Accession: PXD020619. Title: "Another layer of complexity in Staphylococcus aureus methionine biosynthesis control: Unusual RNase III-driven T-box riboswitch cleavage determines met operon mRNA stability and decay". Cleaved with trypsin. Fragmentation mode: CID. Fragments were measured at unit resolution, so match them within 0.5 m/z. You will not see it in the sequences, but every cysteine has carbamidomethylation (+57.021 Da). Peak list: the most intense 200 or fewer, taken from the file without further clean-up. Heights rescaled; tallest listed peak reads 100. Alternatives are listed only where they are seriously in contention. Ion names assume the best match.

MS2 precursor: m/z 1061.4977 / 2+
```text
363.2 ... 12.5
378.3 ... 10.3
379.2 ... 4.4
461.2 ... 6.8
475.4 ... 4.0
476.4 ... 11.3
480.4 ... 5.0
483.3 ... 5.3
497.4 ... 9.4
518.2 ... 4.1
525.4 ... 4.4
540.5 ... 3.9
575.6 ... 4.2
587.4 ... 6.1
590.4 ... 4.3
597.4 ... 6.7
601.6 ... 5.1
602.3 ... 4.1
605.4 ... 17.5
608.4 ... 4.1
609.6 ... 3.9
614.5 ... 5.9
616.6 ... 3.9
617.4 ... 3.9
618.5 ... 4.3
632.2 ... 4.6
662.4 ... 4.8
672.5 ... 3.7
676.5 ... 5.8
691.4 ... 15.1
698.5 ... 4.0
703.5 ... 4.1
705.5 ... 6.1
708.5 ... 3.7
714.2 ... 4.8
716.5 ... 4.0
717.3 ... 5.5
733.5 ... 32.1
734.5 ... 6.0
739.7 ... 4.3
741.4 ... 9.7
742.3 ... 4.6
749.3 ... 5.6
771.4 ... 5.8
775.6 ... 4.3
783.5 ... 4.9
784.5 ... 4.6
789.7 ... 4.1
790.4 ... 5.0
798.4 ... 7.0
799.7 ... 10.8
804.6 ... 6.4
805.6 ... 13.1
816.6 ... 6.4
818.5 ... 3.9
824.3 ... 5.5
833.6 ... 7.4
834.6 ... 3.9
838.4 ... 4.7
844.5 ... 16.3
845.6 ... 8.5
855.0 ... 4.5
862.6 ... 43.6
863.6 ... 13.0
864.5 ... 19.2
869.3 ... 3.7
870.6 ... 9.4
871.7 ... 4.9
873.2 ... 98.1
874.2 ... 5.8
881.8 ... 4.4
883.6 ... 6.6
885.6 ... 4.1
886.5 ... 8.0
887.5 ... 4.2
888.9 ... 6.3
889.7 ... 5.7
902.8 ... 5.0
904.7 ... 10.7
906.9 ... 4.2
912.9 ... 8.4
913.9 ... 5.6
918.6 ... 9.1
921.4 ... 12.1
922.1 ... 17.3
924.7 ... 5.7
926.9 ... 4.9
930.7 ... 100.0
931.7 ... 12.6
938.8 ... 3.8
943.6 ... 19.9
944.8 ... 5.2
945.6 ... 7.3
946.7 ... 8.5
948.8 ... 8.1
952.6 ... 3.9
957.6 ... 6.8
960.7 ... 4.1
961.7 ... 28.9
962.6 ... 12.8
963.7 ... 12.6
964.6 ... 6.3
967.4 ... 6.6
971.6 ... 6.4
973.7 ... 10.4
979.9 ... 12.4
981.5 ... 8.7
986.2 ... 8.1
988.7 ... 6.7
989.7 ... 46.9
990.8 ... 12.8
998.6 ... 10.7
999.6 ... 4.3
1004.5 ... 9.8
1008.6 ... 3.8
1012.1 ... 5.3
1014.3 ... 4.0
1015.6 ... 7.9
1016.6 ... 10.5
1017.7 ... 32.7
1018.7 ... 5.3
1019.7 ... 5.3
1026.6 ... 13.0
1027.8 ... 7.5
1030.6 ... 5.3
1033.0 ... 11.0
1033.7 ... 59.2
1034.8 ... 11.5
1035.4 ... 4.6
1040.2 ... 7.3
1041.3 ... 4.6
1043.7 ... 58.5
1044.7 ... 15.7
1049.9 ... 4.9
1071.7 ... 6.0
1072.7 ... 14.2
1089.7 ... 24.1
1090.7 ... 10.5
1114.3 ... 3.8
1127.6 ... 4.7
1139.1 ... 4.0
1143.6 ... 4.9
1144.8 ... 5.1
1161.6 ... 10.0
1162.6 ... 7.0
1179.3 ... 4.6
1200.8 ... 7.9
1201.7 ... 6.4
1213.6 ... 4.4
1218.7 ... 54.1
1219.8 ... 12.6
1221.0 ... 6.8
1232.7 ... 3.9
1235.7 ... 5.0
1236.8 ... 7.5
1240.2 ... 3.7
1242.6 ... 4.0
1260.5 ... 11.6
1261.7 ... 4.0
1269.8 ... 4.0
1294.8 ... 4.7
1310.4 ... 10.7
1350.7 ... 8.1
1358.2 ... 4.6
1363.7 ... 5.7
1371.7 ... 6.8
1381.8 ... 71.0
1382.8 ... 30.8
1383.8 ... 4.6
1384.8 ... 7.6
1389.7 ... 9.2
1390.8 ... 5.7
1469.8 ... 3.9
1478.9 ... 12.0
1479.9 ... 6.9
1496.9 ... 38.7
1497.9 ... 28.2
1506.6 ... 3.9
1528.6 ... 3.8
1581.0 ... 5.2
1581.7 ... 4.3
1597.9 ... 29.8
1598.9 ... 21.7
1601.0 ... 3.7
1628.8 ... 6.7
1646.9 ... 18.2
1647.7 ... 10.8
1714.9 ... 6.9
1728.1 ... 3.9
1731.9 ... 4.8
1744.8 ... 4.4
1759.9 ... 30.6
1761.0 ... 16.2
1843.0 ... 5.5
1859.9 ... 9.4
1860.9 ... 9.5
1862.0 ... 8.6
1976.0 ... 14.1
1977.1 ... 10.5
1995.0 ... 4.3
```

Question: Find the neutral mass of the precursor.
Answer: Neutral mass = 2 × (m/z − 1.00728) = 2120.981 Da.

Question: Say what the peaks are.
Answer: y3 = 363.2, y4 = 476.4, y5 = 605.4, y6 = 733.5, y7 = 862.6, y8 = 961.7, y9 = 1089.7, y10 = 1218.7, y11 = 1381.8, y11++ = 691.4, y12 = 1496.9, y13 = 1597.9, y13++ = 799.7, y14++ = 873.2, y15 = 1859.9, y15++ = 930.7, b3 = 378.3, b4 = 525.4, b6 = 741.4, b8 = 1033.7, b9 = 1161.6, b10 = 1260.5, b11 = 1389.7, b13 = 1646.9, b14 = 1759.9, b16 = 1976.0, y5-H2O = 587.4, y7-H2O = 844.5, y9-H2O = 1071.7, y9-NH3 = 1072.7, y10-H2O = 1200.8, b5-H2O = 608.4, b7-H2O = 886.5, b9-H2O = 1143.6, b10-H2O = 1242.6, b11-H2O = 1371.7, b13-H2O = 1628.8, a4 = 497.4, a10 = 1232.7, y6 isotope = 734.5, b6 isotope = 742.3, y7 isotope = 863.6, b7-H2O isotope = 887.5, y8 isotope = 962.6, b8 isotope = 1034.8, y9 isotope = 1090.7, b9 isotope = 1162.6, y10 isotope = 1219.8, b10 isotope = 1261.7, y11 isotope = 1382.8, b11 isotope = 1390.8, y12 isotope = 1497.9, y13 isotope = 1598.9, b13 isotope = 1647.7, b14 isotope = 1761.0, b16 isotope = 1977.1

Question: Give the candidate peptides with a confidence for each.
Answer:
* YVDFTDYEQVEKEITDK, 99%

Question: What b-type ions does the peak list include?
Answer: b3, b4, b6, b8, b9, b10, b11, b13, b14 and b16.

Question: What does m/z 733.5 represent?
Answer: The peak at m/z 733.5 belongs to y6, i.e. the last 6 residues (KEITDK), charge 1+.